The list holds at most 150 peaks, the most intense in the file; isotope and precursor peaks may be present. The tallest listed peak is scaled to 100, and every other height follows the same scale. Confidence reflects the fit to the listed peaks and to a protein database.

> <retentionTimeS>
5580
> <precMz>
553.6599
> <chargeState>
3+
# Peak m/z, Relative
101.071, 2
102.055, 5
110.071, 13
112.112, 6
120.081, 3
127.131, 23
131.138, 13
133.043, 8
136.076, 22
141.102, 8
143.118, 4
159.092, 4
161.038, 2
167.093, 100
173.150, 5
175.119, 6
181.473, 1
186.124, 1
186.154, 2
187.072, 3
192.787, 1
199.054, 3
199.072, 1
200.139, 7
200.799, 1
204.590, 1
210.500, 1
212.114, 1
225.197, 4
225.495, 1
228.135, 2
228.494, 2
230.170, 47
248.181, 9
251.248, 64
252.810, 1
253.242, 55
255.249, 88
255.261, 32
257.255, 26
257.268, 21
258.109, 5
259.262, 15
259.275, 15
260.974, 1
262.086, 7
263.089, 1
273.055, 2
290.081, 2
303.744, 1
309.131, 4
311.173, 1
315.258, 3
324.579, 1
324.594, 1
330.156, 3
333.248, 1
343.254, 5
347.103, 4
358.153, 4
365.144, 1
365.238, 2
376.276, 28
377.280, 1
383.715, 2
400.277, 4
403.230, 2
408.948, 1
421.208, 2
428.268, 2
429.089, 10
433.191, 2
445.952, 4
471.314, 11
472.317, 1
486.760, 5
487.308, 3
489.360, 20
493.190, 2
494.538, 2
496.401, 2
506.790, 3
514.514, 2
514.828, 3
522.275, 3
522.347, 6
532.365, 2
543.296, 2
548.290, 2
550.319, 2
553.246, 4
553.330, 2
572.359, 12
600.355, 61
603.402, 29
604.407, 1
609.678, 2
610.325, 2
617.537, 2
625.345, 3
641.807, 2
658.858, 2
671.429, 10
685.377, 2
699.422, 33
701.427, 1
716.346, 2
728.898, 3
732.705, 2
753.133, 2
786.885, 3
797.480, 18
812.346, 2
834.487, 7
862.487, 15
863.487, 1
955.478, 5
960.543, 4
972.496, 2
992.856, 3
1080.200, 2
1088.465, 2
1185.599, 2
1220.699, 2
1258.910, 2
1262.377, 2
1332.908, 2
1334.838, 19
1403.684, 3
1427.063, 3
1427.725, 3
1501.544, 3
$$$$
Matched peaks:
* 376.28 = y1 +K[TMT6plex]
* 489.36 = y2 +L
* 603.40 = y3 +N
* 797.48 = y4 +H[Carbamidomethyl]
* 960.54 = y5 +Y
* 658.86 = y9^2
* 343.25 = b1 +[TMT6plex]-I
* 400.28 = b2 +G
* 471.31 = b3 +A
* 600.36 = b4 +E
* 699.42 = b5 +V
* 862.49 = b6 +Y
* 315.26 = a1
* 572.36 = a4
* 671.43 = a5
* 834.49 = a6
* 258.11 = internal GAE
* 102.06 = imm(E)
* 110.07 = imm(H)
* 136.08 = imm(Y)
* 230.17 = cleaved tag
* 127.13 = tag reporter
* 131.14 = tag reporter
* 377.28 = y1 isotope
* 472.32 = b3 isotope
* 604.41 = y3 isotope
* 863.49 = b6 isotope
Putative IDs:
1. [TMT6plex]-IGAEVYH[Carbamidomethyl]NLK[TMT6plex] (90%)
Modifications: a TMT 6/10/11-plex tag on the N-terminus, carbamidomethylation on H7 and a TMT 6/10/11-plex tag on K10 | Calculated monoisotopic mass: 1657.9557 Da | Error: +1.3 ppm | Share of listed intensity explained: 36% | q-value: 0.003 | Order not fixed by the main ion series: none

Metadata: Taxon: Cyprinodon variegatus. Experimental condition: run type: fraction series; material: liver; sex: male; TMT mix: 5 ethinyl estradiol 100 ng/L pools and 5 solvent control (DMSO) pools; time: 7 days exposure. Peptides were produced with trypsin as the protease. Measurements were performed with LTQ Orbitrap Elite as the instrument.